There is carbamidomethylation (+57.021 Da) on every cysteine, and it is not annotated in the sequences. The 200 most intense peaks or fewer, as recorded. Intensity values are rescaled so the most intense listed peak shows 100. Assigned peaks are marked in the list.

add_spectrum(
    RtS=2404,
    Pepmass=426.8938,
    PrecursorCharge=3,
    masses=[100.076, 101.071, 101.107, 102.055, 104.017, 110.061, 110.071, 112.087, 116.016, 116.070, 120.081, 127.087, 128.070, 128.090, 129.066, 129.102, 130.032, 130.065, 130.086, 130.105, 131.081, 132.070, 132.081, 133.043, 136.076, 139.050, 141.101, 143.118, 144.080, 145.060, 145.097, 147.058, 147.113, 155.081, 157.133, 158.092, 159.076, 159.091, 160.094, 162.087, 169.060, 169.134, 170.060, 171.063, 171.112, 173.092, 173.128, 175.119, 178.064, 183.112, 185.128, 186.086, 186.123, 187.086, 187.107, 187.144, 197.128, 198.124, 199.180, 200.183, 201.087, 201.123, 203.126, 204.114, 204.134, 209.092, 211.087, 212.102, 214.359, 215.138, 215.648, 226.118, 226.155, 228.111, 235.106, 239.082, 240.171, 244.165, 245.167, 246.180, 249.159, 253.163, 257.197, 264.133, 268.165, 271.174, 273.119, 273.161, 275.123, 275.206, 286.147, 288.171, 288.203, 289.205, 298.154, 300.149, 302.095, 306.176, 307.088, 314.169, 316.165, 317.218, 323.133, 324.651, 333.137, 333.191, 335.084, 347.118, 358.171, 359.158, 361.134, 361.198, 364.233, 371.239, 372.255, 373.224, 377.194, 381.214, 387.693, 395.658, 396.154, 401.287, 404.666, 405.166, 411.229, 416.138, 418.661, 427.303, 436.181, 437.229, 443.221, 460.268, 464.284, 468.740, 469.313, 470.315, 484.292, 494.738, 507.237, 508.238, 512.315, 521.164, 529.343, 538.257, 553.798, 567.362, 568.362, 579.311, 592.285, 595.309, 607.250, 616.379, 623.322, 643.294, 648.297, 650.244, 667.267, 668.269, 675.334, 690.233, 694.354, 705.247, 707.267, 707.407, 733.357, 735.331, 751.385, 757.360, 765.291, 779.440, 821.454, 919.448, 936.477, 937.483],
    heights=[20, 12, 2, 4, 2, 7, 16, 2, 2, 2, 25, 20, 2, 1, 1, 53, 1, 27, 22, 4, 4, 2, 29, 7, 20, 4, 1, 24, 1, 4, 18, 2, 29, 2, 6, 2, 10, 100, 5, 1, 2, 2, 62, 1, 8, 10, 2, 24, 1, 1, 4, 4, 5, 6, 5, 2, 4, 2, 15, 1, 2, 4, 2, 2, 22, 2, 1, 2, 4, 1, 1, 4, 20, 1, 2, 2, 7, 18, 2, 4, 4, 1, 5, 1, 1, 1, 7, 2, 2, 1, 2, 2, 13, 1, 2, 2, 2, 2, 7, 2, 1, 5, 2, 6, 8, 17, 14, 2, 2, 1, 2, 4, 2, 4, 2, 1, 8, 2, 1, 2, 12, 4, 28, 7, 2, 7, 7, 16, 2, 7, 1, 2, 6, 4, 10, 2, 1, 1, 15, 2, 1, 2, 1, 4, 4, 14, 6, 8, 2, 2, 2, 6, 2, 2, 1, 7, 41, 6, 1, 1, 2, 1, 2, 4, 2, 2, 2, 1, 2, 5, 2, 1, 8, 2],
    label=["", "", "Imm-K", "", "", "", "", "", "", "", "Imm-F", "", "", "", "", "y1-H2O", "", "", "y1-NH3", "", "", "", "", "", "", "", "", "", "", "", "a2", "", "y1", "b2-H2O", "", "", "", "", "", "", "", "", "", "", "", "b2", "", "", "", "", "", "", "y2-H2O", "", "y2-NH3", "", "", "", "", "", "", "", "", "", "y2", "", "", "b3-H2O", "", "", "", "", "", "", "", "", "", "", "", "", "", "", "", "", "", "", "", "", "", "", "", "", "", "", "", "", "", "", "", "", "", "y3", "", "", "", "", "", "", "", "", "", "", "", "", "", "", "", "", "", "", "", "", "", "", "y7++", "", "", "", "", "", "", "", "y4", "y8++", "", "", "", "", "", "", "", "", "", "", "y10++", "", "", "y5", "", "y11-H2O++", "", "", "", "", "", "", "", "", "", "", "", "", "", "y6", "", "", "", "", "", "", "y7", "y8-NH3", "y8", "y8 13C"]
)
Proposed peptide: ATGLDNKDFLGK
How sure: high, 99%
Modifications: none; Monoisotopic mass: 1277.6616 Da; Mass error: -1.6 ppm; Matched intensity: 20%; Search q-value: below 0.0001; Species: Dreissena polymorpha; Residues the ladder does not order: A1-T2, G3-L4

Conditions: Species of origin: Dreissena polymorpha. The peptides come from proteins digested with trypsin. The mass spectrometer was Q Exactive.